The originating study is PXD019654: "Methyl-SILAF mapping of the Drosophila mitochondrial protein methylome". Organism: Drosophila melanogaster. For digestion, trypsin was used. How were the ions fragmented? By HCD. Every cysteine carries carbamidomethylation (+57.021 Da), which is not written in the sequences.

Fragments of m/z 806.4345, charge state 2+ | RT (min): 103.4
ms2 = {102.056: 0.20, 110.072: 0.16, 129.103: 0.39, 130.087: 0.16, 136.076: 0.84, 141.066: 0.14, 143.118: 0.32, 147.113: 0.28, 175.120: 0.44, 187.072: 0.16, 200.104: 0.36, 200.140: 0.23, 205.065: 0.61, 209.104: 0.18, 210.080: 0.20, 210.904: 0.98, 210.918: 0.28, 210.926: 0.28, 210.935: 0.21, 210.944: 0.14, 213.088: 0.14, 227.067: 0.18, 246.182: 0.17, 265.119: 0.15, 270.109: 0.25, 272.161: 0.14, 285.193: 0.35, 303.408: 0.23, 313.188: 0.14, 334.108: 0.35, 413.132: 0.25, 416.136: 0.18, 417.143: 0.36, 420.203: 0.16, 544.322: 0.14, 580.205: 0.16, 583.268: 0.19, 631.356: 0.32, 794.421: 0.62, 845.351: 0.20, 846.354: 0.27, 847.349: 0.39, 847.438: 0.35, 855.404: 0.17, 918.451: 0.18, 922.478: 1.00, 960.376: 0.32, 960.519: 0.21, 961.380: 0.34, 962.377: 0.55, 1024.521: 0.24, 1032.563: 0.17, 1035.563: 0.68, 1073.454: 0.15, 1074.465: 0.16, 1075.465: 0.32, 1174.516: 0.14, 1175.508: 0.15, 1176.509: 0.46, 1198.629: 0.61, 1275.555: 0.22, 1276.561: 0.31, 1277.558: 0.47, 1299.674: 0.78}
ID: AAGITYIQYSNIAAR (very high)
Formula: C72H114N20O22 | Theoretical neutral mass: 1610.8417 Da | Bond coverage: 9 of 14 | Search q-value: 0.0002 | Residues the ladder does not order: A1-G3, N11-A14
Annotated peaks: 136.08 Y immonium | 175.12 y1 | 200.10 b3 | 272.16 internal GIT | 285.19 a4 | 313.19 b4 | 544.32 y5 | 631.36 y6 | 794.42 y7 | 922.48 y8 | 1035.56 y9 | 1198.63 y10 | 1299.67 y11